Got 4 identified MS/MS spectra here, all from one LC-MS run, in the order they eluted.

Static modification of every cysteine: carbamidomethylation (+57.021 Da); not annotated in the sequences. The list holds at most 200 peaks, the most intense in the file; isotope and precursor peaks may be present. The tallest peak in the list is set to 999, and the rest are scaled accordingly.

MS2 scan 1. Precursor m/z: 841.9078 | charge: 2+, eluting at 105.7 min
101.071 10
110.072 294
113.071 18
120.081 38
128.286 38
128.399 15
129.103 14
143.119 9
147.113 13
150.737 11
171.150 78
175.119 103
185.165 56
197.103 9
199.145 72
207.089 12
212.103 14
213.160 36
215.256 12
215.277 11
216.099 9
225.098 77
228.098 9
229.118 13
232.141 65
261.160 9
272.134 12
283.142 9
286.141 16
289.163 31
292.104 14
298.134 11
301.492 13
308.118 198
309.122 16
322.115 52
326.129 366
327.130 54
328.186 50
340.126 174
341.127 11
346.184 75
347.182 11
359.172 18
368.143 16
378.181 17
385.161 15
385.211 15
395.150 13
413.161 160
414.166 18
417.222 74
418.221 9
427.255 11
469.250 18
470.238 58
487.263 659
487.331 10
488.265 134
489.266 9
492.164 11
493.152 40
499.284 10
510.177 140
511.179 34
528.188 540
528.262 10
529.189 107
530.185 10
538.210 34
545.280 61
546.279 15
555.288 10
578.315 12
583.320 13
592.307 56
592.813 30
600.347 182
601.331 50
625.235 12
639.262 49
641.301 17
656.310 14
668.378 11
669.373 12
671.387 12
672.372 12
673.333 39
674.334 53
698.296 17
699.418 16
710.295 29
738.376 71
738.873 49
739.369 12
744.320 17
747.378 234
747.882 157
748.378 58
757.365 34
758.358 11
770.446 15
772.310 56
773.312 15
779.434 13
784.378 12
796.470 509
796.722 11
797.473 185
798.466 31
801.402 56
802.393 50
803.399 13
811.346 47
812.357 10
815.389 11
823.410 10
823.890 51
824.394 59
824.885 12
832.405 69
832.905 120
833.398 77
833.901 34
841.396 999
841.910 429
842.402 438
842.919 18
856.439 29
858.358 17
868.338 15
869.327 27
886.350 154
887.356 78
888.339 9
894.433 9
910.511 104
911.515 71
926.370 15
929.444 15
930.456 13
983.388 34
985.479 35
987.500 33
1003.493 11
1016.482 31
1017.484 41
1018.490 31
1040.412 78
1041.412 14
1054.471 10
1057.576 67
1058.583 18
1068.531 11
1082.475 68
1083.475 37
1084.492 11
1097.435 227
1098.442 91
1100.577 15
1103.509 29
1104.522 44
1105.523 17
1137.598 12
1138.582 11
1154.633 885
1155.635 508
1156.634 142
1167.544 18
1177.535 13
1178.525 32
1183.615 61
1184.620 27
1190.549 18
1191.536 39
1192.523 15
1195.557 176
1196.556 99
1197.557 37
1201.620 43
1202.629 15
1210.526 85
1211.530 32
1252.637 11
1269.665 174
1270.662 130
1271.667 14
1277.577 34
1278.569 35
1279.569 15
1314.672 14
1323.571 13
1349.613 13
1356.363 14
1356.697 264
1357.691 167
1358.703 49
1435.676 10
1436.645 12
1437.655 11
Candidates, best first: {"GMHSDPFNPVLPTNR picked at isotope +1": "very high, 99%"}
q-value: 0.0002
Taxon: Gallus gallus
Observed mass: 1681.801 Da (M+1 peak)
Labelled peaks:
110.072 → Imm-H
120.081 → Imm-F
175.119 → y1
185.165 → int VL-CO
197.103 → int HS-CO
207.089 → int HS-H2O
212.103 → int NP
213.160 → int VL
216.099 → int TN
225.098 → int HS
272.134 → y2-NH3
289.163 → y2
298.134 → a3
308.118 → b3-H2O
309.122 → b3-H2O isotope
322.115 → int HSD-H2O
326.129 → b3
327.130 → b3 isotope
340.126 → int HSD
341.127 → int HSD isotope
359.172 → int PFN
395.150 → b4-H2O
413.161 → b4
414.166 → b4 isotope
469.250 → y4-H2O
470.238 → y4-NH3
487.263 → y4
488.265 → y4 isotope
489.266 → y4 2nd isotope
510.177 → b5-H2O
511.179 → b5-H2O isotope
528.188 → b5
529.189 → b5 isotope
583.320 → y5-NH3
600.347 → y5
625.235 → b6
668.378 → int PFNPVL
699.418 → y6
738.376 → y13-H2O++
738.873 → y13-H2O++ isotope
739.369 → y13-H2O++ 2nd isotope
744.320 → a7
747.378 → y13++
747.882 → y13++ isotope
748.378 → y13++ 2nd isotope
772.310 → b7
773.312 → b7 isotope
796.470 → y7
797.473 → y7 isotope
832.405 → p-H2O++
832.905 → p-NH3++
858.358 → a8
868.338 → b8-H2O
869.327 → b8-NH3
886.350 → b8
887.356 → b8 isotope
910.511 → y8
911.515 → y8 isotope
1057.576 → y9
1058.583 → y9 isotope
1082.475 → b10
1083.475 → b10 isotope
1137.598 → y10-NH3
1154.633 → y10
1155.635 → y10 isotope
1156.634 → y10 2nd isotope
1178.525 → b11-NH3
1195.557 → b11
1196.556 → b11 isotope
1197.557 → b11 2nd isotope
1252.637 → y11-NH3
1269.665 → y11
1270.662 → y11 isotope
1271.667 → y11 2nd isotope
1356.697 → y12
1357.691 → y12 isotope
1358.703 → y12 2nd isotope

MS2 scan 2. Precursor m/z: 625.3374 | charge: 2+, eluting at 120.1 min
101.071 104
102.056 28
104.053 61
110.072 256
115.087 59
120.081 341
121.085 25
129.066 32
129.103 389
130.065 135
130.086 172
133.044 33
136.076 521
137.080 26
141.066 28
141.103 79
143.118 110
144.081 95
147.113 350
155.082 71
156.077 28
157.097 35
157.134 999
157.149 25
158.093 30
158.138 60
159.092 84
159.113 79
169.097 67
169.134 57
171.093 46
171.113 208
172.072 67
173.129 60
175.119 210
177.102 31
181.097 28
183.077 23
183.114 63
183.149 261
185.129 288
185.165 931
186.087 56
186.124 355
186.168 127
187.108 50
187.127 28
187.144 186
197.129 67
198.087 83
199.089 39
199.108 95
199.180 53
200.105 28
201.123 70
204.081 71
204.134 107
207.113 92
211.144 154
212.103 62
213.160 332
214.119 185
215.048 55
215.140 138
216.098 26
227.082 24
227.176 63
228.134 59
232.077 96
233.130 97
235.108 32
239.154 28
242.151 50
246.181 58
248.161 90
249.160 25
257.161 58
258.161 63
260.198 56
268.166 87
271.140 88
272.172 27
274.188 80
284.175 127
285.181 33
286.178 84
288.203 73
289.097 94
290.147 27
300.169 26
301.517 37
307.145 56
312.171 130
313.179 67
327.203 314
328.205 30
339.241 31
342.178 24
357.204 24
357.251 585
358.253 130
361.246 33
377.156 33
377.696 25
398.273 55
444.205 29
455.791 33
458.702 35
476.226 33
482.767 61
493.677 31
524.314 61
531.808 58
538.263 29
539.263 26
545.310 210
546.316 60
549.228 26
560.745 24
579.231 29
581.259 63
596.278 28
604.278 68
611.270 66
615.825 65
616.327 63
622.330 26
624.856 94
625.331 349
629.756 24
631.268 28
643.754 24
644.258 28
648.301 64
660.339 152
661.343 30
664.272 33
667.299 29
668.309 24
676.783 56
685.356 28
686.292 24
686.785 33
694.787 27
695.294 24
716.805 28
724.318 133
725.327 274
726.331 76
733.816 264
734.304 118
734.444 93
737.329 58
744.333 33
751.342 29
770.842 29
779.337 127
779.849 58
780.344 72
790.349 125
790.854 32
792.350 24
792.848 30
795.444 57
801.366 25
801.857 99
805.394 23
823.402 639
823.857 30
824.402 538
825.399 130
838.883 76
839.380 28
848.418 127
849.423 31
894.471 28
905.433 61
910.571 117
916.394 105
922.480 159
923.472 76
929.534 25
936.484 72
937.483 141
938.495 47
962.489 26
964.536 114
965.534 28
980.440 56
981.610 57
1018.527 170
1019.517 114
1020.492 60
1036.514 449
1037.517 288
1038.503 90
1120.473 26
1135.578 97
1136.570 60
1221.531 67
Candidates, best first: {"LVNVYDGMPLK picked at isotope +1": "very high, 99%"}
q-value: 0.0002
Taxon: Gallus gallus
Observed mass: 1248.660 Da (M+1 peak)
Labelled peaks:
104.053 → Imm-M
129.103 → y1-H2O
130.086 → y1-NH3
136.076 → Imm-Y
137.080 → Imm-Y isotope
147.113 → y1
185.165 → a2
186.168 → a2 isotope
213.160 → b2
260.198 → y2
327.203 → b3
328.205 → b3 isotope
339.241 → y3-H2O
357.251 → y3
358.253 → y3 isotope
545.310 → y5
546.316 → y5 isotope
660.339 → y6
661.343 → y6 isotope
805.394 → y7-H2O
823.402 → y7
824.402 → y7 isotope
825.399 → y7 2nd isotope
1036.514 → y9
1037.517 → y9 isotope
1135.578 → y10

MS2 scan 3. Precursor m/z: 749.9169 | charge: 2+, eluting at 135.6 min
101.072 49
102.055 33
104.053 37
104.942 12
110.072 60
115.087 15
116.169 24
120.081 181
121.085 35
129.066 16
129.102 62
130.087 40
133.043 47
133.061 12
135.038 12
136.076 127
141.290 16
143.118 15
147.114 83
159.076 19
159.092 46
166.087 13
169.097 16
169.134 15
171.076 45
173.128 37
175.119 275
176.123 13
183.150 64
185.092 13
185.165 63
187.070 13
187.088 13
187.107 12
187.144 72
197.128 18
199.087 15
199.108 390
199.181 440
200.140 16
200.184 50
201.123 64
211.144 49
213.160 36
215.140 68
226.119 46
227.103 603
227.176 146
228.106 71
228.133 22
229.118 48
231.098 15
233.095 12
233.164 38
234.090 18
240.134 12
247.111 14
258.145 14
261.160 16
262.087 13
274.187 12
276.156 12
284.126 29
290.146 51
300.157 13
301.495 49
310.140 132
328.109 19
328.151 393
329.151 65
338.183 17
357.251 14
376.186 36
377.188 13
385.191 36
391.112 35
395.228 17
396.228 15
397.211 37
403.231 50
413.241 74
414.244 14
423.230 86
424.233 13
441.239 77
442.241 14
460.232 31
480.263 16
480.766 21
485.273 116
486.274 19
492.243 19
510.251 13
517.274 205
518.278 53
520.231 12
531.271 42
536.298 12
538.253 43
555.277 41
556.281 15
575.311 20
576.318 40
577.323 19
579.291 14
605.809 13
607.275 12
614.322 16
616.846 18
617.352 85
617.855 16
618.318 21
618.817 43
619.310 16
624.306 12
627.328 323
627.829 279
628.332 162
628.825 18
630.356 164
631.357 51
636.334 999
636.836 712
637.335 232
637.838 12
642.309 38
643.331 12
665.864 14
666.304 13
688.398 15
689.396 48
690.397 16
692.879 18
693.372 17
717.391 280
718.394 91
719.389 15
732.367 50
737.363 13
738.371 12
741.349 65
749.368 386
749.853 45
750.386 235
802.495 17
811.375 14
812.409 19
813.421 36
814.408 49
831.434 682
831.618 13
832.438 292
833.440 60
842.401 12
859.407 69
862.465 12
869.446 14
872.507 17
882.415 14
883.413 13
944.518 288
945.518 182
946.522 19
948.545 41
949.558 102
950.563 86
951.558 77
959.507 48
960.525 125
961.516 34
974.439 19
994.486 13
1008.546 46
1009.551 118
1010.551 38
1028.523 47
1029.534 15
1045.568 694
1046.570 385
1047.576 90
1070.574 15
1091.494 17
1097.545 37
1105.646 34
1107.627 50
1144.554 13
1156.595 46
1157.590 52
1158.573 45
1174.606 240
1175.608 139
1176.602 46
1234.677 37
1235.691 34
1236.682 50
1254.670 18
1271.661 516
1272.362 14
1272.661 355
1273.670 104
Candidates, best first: {"LLPETINSINLDR picked at isotope +1": "very high, 99%"}
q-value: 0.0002
Taxon: Gallus gallus
Observed mass: 1497.819 Da (M+1 peak)
Labelled peaks:
102.055 → Imm-E
173.128 → int SI-CO
175.119 → y1
176.123 → y1 isotope
183.150 → int LP-CO
187.144 → int TI-CO
197.128 → int TI-H2O
199.108 → int PE-CO
199.181 → a2
200.140 → int IN-CO
200.184 → a2 isotope
201.123 → int SI
211.144 → int LP
215.140 → int TI
227.103 → int PE
227.176 → b2
228.106 → int PE isotope
228.133 → int IN
229.118 → int LD
231.098 → int ET
290.146 → y2
310.140 → int PET-H2O
328.151 → int PET
329.151 → int PET isotope
403.231 → y3
517.274 → y4
518.278 → y4 isotope
555.277 → int PETIN
556.281 → int PETIN isotope
579.291 → y10-NH3++
627.328 → y11-H2O++
627.829 → y11-H2O++ isotope
628.332 → y11-H2O++ 2nd isotope
630.356 → y5
631.357 → y5 isotope
636.334 → y11++
636.836 → y11++ isotope
637.335 → y11++ 2nd isotope
637.838 → y11++ 3rd isotope
642.309 → int PETINS
692.879 → y12++
717.391 → y6
718.394 → y6 isotope
813.421 → y7-H2O
814.408 → y7-NH3
831.434 → y7
832.438 → y7 isotope
833.440 → y7 2nd isotope
944.518 → y8
945.518 → y8 isotope
946.522 → y8 2nd isotope
1045.568 → y9
1046.570 → y9 isotope
1047.576 → y9 2nd isotope
1156.595 → y10-H2O
1157.590 → y10-NH3
1174.606 → y10
1175.608 → y10 isotope
1176.602 → y10 2nd isotope
1271.661 → y11
1272.661 → y11 isotope
1273.670 → y11 2nd isotope

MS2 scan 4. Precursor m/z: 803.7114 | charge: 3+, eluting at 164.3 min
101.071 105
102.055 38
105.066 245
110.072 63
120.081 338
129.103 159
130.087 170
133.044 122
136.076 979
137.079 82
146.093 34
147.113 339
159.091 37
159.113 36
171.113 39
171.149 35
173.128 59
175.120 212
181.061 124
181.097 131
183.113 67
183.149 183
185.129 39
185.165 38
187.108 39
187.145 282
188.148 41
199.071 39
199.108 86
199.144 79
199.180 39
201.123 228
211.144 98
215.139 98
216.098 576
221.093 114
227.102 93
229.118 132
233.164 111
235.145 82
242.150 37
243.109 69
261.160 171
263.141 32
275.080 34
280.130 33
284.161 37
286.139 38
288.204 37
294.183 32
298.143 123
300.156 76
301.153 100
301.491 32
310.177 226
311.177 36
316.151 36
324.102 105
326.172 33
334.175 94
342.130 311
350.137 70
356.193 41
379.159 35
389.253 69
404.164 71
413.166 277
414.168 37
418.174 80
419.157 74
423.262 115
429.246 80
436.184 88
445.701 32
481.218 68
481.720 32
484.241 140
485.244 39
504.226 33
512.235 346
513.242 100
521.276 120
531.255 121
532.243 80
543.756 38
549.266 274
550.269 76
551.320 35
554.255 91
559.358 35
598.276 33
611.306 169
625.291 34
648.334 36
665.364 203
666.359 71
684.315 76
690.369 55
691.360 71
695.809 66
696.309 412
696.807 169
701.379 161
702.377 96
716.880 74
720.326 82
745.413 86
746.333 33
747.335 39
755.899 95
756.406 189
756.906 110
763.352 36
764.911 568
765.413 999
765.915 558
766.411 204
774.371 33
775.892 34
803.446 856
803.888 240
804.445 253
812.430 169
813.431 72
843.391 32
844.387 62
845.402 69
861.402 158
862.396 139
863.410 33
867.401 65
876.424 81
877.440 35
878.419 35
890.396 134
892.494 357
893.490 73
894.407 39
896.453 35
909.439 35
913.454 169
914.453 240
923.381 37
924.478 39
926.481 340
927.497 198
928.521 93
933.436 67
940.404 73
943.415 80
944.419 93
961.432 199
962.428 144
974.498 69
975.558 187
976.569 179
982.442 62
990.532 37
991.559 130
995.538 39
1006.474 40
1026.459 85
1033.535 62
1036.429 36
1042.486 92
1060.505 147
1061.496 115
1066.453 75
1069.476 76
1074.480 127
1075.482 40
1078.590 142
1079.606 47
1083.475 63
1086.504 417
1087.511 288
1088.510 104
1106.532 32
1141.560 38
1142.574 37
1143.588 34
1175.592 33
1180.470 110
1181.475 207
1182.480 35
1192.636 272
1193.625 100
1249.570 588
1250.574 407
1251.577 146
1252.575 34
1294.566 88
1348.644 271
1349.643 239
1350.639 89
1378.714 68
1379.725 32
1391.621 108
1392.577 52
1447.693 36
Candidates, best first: {"SQYGLPEDAVVYCNFNQLYK picked at isotope +1": "very high, 99%"}
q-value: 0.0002
Taxon: Gallus gallus
Observed mass: 2408.112 Da (M+1 peak)
Labelled peaks:
101.071 → Imm-Q
102.055 → Imm-E
120.081 → Imm-F
129.103 → y1-H2O
130.087 → y1-NH3
133.044 → Imm-C(cam)
136.076 → Imm-Y
137.079 → Imm-Y isotope
147.113 → y1
199.071 → b2-NH3
216.098 → b2
286.139 → int DAV
310.177 → y2
311.177 → y2 isotope
334.175 → int YGL
342.130 → int PED
356.193 → int NQL
379.159 → b3
413.166 → int PEDA
414.168 → int PEDA isotope
418.174 → b4-H2O
419.157 → b4-NH3
423.262 → y3
436.184 → b4
504.226 → int NFNQ
512.235 → int PEDAV
513.242 → int PEDAV isotope
521.276 → a5
531.255 → b5-H2O
532.243 → b5-NH3
543.756 → y8++
549.266 → b5
550.269 → b5 isotope
551.320 → y4
611.306 → int PEDAVV
625.291 → y9++
648.334 → y5-NH3
665.364 → y5
774.371 → y19+++
812.430 → y6
813.431 → y6 isotope
862.396 → a8
890.396 → b8
909.439 → y7-NH3
926.481 → y7
933.436 → a9
943.415 → b9-H2O
944.419 → b9-NH3
961.432 → b9
962.428 → b9 isotope
1006.474 → y17-H2O++
1042.486 → b10-H2O
1060.505 → b10
1069.476 → y8-NH3
1086.504 → y8
1087.511 → y8 isotope
1088.510 → y8 2nd isotope
1141.560 → b11-H2O
1249.570 → y9
1250.574 → y9 isotope
1251.577 → y9 2nd isotope
1252.575 → y9 3rd isotope
1348.644 → y10
1349.643 → y10 isotope
1350.639 → y10 2nd isotope
1447.693 → y11

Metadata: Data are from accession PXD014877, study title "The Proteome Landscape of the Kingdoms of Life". Experimental condition: organism: Gallus gallus; fraction: high-pH fraction 7. Digestion of the proteins employed trypsin. The fragmentation method was HCD, and the measurements were made on Q Exactive.